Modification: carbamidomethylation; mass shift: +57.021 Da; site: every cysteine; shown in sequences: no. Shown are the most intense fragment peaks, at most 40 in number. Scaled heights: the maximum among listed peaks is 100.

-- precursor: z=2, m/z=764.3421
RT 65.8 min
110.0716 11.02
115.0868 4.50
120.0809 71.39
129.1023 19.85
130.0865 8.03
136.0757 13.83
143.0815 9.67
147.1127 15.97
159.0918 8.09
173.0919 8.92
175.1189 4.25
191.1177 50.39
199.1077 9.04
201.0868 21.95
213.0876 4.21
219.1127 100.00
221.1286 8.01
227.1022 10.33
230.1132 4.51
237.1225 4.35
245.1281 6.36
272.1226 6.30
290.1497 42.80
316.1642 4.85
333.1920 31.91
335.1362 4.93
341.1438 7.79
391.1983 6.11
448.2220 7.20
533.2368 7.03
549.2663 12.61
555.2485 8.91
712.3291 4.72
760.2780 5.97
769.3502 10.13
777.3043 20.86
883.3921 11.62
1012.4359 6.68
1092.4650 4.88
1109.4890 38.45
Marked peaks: 147.1127: y1, 333.1920: y2, 448.2220: y3, 549.2663: y4, 712.3291: y5, 769.3502: y6, 883.3921: y7, 1012.4359: y8, 1109.4890: y9, 555.2485: y9^2, 219.1127: b2, 290.1497: b3, 129.1023: y1-H2O, 130.0865: y1-NH3, 316.1642: y2-NH3, 1092.4650: y9-NH3, 191.1177: a2, 115.0868: internal AA-CO, 143.0815: internal AA, 173.0919: internal AE-CO, 199.1077: internal EP-CO, 201.0868: internal AE, 227.1022: internal EP, 272.1226: internal AAE, 335.1362: internal NGY, 341.1438: internal PEN, 120.0809: immonium F, 136.0757: immonium Y, 159.0918: immonium W
Putative peptide: FAAEPENGYTDWK - almost certain
Modified residues: none
Elemental formula: C70H94N16O23
Calculated mass: 1526.6678 Da
Precursor mass error: +1.2 ppm
Intensity explained: 87%
Measured neutral mass: 1526.670 Da
Stretches of unproven order: F1-A2

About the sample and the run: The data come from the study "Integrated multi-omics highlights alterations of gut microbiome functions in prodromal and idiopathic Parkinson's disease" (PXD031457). Recorded for this sample: organism: human gut metagenome; material: feces. The proteins had been digested by trypsin. Spectra from Q Exactive HF.